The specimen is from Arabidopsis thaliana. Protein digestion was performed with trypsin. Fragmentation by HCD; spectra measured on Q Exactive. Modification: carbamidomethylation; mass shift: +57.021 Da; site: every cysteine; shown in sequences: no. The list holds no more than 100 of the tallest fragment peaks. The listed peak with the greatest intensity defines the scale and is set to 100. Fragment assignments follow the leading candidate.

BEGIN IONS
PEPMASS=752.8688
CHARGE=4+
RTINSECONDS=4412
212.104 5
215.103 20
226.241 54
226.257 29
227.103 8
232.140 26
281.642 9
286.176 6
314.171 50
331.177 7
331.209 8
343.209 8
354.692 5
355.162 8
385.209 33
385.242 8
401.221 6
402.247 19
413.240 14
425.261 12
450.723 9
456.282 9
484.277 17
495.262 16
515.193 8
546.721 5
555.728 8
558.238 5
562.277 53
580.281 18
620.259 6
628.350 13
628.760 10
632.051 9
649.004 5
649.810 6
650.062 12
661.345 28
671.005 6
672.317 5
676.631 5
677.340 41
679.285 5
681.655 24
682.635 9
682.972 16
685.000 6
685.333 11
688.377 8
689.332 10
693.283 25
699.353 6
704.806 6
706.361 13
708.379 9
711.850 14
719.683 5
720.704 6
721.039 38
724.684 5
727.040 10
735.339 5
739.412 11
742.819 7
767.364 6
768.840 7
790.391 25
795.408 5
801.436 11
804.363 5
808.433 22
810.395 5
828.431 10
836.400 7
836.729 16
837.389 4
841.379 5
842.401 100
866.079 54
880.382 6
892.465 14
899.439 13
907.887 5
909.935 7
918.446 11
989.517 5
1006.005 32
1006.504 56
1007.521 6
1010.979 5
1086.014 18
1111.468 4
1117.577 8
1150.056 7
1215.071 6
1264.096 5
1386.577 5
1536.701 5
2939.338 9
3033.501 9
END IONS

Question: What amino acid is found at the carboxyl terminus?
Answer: Arginine (R).

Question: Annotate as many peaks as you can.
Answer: 425.261 y3+, 708.379 y6+, 354.692 y6++, 795.408 y7+, 892.465 y8+, 989.517 y9+, 495.262 y9++, 1117.577 y11+, 828.431 y16++, 1006.005 y19++, 671.005 y19+++, 1086.014 y20++, 1150.056 y21++, 842.401 y23+++, 866.079 y24+++, 215.103 b2+, 314.171 b3+, 413.240 b4+, 484.277 b5+, 286.176 a3+, 385.242 a4+, 456.282 a5+, 355.162 internal PEQ, 385.209 internal DVVA, 515.193 internal PEQC, 1006.504 y19++ M+1

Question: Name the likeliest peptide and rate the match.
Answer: VDVVAPEQCPEEGRLPDAGPPSPADHLR
ID confidence: near certain, 99%

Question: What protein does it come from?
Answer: L-ascorbate peroxidase T, chloroplastic (APXT, Q42593), residues 194 to 221 (other genes whose proteins hold it: 4).

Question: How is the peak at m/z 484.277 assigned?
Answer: m/z 484.277 is assigned as b5+, that is, the first 5 residues (VDVVA), charge 1+.